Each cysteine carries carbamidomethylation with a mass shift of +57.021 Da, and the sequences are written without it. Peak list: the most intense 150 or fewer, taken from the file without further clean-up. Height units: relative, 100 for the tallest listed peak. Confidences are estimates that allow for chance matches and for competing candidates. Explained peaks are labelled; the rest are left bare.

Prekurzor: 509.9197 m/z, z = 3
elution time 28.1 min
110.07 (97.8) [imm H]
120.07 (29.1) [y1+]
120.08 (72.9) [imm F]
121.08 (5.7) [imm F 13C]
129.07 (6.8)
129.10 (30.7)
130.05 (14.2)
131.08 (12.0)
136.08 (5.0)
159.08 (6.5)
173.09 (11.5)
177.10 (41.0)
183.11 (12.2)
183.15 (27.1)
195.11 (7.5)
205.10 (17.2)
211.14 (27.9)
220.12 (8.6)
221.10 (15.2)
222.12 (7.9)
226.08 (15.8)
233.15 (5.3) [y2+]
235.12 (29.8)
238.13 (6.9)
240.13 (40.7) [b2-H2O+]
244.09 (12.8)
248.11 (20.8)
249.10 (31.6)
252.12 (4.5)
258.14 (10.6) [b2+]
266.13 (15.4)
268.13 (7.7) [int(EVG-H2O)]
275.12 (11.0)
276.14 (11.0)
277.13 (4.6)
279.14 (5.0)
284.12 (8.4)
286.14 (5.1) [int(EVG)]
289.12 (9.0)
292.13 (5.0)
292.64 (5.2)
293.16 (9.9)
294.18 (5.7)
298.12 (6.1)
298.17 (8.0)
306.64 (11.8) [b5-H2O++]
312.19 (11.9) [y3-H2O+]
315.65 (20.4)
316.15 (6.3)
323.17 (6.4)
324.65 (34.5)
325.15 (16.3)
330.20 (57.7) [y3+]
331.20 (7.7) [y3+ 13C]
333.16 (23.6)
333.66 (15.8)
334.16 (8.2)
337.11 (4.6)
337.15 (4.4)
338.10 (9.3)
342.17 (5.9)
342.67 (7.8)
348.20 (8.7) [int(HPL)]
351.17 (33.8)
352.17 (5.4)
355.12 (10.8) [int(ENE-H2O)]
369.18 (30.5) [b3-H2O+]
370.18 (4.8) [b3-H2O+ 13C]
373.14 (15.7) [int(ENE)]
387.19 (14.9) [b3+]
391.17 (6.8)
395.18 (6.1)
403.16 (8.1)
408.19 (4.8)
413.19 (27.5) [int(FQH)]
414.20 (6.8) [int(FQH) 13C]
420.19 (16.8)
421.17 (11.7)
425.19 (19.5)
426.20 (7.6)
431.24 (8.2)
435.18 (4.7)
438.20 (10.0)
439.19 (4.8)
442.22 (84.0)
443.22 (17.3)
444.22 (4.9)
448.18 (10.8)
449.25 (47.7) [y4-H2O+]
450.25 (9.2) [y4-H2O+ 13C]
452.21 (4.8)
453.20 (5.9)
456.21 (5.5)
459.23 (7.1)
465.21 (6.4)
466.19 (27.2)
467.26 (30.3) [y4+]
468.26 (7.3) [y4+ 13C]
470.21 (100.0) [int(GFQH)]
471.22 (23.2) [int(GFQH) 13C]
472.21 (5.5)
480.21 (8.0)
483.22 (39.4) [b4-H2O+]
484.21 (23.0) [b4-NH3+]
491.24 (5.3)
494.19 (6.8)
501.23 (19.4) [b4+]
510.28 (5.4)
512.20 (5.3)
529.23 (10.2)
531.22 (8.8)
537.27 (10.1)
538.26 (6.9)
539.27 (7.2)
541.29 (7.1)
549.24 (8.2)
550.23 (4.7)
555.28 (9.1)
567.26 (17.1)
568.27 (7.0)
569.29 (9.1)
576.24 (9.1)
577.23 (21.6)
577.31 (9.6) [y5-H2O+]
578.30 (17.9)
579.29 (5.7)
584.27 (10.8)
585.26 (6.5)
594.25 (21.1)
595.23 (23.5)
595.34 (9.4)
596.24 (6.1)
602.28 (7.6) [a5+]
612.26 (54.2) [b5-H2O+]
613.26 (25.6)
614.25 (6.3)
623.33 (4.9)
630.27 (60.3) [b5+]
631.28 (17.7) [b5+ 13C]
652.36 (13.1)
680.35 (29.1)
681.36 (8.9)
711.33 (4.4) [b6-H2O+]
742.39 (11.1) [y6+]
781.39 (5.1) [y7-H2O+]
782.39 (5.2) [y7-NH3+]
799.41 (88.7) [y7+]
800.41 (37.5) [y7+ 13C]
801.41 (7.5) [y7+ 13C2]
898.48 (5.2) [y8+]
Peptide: EKENEVGFQHPLT
Est. probability: 99%
Other contenders: none
Calculated mass: 1526.7365 Da
Error: +0.5 ppm
Intensity explained: 45%
Bond coverage: 10 of 12
Precursor neutral mass: 1526.737 Da
Residues whose order the peaks leave open: E1-K2, F8-Q9

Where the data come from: Conditions of this sample: run type: standard. MS/MS fragmentation: HCD. Source: synthetic peptides.